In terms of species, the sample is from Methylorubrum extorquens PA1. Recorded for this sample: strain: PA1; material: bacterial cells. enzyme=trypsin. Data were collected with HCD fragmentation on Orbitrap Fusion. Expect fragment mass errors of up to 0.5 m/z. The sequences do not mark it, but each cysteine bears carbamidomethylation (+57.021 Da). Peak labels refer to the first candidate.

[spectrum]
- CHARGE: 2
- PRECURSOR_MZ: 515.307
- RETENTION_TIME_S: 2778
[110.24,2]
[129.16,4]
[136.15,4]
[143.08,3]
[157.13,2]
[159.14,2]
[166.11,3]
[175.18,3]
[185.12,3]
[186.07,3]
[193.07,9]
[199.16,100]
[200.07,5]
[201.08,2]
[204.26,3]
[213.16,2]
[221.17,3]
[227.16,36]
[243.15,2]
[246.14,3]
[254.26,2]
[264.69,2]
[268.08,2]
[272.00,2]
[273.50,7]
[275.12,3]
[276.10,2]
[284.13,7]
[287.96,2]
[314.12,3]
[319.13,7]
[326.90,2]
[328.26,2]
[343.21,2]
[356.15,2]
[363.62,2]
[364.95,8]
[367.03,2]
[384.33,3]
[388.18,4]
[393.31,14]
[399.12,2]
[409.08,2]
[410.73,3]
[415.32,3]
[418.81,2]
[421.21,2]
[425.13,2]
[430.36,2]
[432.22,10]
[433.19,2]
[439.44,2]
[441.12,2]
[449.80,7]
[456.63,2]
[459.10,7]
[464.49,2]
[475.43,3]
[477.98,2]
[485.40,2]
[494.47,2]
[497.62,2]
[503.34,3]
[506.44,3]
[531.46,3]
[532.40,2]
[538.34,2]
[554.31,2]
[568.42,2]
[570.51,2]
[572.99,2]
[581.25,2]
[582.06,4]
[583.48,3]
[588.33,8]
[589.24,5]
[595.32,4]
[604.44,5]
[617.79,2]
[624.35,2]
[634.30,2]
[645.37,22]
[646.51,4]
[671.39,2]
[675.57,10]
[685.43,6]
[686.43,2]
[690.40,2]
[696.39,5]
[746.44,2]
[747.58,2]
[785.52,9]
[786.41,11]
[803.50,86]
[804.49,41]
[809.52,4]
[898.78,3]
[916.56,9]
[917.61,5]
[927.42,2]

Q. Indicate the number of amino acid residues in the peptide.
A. The peptide is 11 residues long.

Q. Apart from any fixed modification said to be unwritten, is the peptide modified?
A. Negative.

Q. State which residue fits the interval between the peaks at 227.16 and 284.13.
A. The difference is 56.97, which corresponds to glycine (G), residue mass 57.02.

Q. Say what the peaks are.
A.
175.18 y1
319.13 y3
432.22 y4
588.33 y6
645.37 y7
746.44 y8
803.50 y9
916.56 y10
227.16 b2
284.13 b3
364.95 y8-H2O^2
786.41 y9-NH3
393.31 y9-H2O^2
199.16 a2
433.19 y4 M+1
646.51 y7 M+1
804.49 y9 M+1
917.61 y10 M+1

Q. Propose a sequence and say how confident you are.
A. ILGTGGVLGSR
Posterior probability: 99%

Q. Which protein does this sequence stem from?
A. Putative thiamine-phosphate pyrophosphorylase (TMP pyrophosphorylase) (TMP-PPase) (Thiamine-phosphate synthase) (KEC54_13310, A0A1P8QUG3), residues 120 to 130.

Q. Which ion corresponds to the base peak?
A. m/z 199.16 represents a2, namely the first 2 residues (IL), charge 1+, minus CO.